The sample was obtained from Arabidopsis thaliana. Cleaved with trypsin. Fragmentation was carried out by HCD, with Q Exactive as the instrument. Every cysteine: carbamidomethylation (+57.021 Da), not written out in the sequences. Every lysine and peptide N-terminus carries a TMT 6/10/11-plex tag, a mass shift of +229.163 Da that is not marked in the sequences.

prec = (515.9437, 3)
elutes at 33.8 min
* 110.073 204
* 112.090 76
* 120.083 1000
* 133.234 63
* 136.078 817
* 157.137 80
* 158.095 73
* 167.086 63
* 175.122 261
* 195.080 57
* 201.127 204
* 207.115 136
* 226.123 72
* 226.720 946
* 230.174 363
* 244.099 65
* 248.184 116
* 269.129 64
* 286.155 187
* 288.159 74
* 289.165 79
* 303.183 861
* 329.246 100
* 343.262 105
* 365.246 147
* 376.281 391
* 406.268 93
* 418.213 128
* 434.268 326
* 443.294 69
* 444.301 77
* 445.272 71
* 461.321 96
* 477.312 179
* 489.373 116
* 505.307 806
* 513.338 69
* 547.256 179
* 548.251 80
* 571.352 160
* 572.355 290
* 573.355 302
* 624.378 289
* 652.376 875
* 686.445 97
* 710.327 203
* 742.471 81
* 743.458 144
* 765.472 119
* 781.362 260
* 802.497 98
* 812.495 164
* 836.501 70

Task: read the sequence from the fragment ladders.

Taking the precursor at m/z 515.9437 with its charge of 3+, we get a neutral mass of 1544.809 Da.

The y ladder begins at 19.018 (water plus a proton) and is read from the C-terminus:
y1 175.122: +156.104 = R
y2 303.183: +128.061 = Q
y3 418.213: +115.030 = D
y4 547.256: +129.043 = E
y5 710.327: +163.071 = Y
y6 781.362: +71.035 = A
Step from the last y ion to MH+: 764.45 = an unread stretch

b series | from N-terminus | start H+ (1.007):
b2 434.268: +433.261 = maybe F + G, after taking off the terminal +229.16; order not shown
b3 505.307: +71.039 = A
b4 652.376: +147.069 = F
b5 765.472: +113.096 = L/I
b6 836.501: +71.029 = A

Sequence with mass gaps: [gap 433.261]AFLAYEDQR. L is written for L/I.

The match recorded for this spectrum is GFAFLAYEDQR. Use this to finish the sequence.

433.261: (+229.16)-GF, 433.253 by calculation
Whole peptide: calculated 1544.783 Da, measured 1544.809.

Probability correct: 99%
Peak labels: y1+ (175.122); y2+ (303.183); y3+ (418.213); y4+ (547.256); y5+ (710.327); y6+ (781.362); b2+ (434.268); b3+ (505.307); b4+ (652.376); b5+ (765.472); b6+ (836.501); y1-NH3+ (158.095); y2-NH3+ (286.155); a2+ (406.268); a3+ (477.312); a4+ (624.378); internal-DQ (244.099); imm. R-NH3 (112.090); imm. F (120.083); imm. Y (136.078); tag ion (230.174); y4+ isotope (548.251)